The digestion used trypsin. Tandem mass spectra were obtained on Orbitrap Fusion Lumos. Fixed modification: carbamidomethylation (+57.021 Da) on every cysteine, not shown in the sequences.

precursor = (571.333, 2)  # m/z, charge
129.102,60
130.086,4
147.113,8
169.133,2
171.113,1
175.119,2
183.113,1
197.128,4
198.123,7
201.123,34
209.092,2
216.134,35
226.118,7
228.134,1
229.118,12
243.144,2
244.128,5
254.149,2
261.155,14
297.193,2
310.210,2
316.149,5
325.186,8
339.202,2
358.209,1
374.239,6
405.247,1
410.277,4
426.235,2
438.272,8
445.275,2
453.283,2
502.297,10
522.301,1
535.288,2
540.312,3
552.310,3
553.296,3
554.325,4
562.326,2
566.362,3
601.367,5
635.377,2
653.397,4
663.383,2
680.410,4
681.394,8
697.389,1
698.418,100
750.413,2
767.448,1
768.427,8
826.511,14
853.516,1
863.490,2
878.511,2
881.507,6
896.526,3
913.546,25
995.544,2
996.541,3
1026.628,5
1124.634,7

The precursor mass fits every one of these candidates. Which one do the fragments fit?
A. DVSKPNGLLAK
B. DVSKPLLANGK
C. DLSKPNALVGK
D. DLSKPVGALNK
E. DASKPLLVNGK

Option D. Number of matched b and y ions: 3 for A, 4 for B, 9 for C, 16 for D and 3 for E.

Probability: 99%
Fragment assignments:
y1-H2O: 129.10
y1-NH3: 130.09
y1: 147.11
internal-PV-CO: 169.13
internal-PV: 197.13
internal-SK-H2O: 198.12
a2: 201.12
internal-SK: 216.13
internal-LN: 228.13
b2: 229.12
y2-H2O: 243.14
y2-NH3: 244.13
internal-PVG: 254.15
y2: 261.16
b3: 316.15
internal-PVGA: 325.19
y3: 374.24
y8-NH3++: 405.25
b4-H2O: 426.24
internal-PVGAL: 438.27
y4: 445.28
y5: 502.30
internal-PVGALN: 552.31
prec-H2O++: 562.33
y6: 601.37
y7-NH3: 681.39
b7: 697.39
y7: 698.42
b8-H2O: 750.41
b8: 768.43
y8: 826.51
a9: 853.52
b9-H2O: 863.49
b9: 881.51
y9-NH3: 896.53
y9: 913.55
b10: 995.54
y10: 1026.63